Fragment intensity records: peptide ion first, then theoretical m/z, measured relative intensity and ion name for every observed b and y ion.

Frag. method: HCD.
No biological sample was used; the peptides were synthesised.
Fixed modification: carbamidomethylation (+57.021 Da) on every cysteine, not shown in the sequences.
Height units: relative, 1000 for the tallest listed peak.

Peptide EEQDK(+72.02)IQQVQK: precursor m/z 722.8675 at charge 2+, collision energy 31
147.113;777 <y1>,
259.092;242 <b2>,
275.171;556 <y2>,
372.224;7 <y6^2+>,
374.240;357 <y3>,
387.151;140 <b3>,
408.193;15 <b6^2+>,
472.222;31 <b7^2+>,
472.282;21 <y7^2+>,
502.298;372 <y4>,
593.825;42 <y9^2+>,
630.357;1000 <y5>,
702.294;224 <b5>,
743.441;868 <y6>,
815.378;118 <b6>,
943.437;30 <b7>,
943.557;271 <y7>,
1058.584;361 <y8>,
1071.495;21 <b8>,
1170.564;19 <b9>,
1186.643;149 <y9>

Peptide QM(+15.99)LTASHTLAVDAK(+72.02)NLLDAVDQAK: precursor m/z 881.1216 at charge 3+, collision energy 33
147.113;236 <y1>,
218.150;200 <y2>,
276.101;198 <b2>,
346.208;179 <y3>,
393.184;76 <b7^2+>,
443.708;156 <b8^2+>,
461.235;582 <y4>,
500.250;111 <b9^2+>,
535.769;96 <b10^2+>,
560.304;150 <y5>,
631.341;395 <y6>,
746.368;769 <y7>,
778.393;50 <b14^2+>,
859.452;1000 <y8>,
972.536;338 <y9>,
999.493;93 <b9>,
1070.530;168 <b10>,
1086.579;586 <y10>,
1169.598;204 <b11>,
1284.625;75 <b12>,
1286.695;142 <y11>,
1355.662;349 <b13>,
1472.759;177 <y13>,
1571.828;69 <y14>

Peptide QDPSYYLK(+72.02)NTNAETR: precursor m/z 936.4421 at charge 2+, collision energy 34
175.119;431 <y1>,
244.093;237 <b2>,
276.167;247 <y2>,
476.246;121 <y4>,
590.289;137 <y5>,
691.337;142 <y6>,
805.380;769 <y7>,
814.899;141 <y13^2+>,
1005.496;839 <y8>,
1118.580;919 <y9>,
1281.643;1000 <y10>,
1444.707;302 <y11>,
1531.739;183 <y12>,
1628.792;373 <y13>

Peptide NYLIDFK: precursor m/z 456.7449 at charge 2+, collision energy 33
147.113;330 <y1>,
278.114;121 <b2>,
294.181;1000 <y2>,
391.198;136 <b3>,
409.208;381 <y3>,
504.282;21 <b4>,
522.292;473 <y4>,
635.376;352 <y5>,
798.440;68 <y6>

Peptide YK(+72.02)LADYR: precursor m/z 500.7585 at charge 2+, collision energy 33
175.119;240 <y1>,
338.182;1000 <y2>,
364.187;274 <b2>,
419.227;21 <y6^2+>,
453.209;61 <y3>,
477.271;53 <b3>,
524.246;230 <y4>,
548.308;31 <b4>,
637.330;813 <y5>,
663.335;10 <b5>,
837.446;268 <y6>

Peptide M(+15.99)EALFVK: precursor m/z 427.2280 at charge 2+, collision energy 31
147.113;1000 <y1>,
246.181;347 <y2>,
253.670;4 <y4^2+>,
348.122;375 <b3>,
393.250;542 <y3>,
461.206;417 <b4>,
506.334;300 <y4>,
608.275;178 <b5>,
707.343;357 <b6>

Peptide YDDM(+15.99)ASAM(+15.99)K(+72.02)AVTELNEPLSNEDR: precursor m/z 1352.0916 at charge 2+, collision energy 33
175.119;649 <y1>,
830.400;1000 <y7>,
1073.486;415 <y9>,
1416.660;508 <y12>,
1515.729;680 <y13>,
1586.766;469 <y14>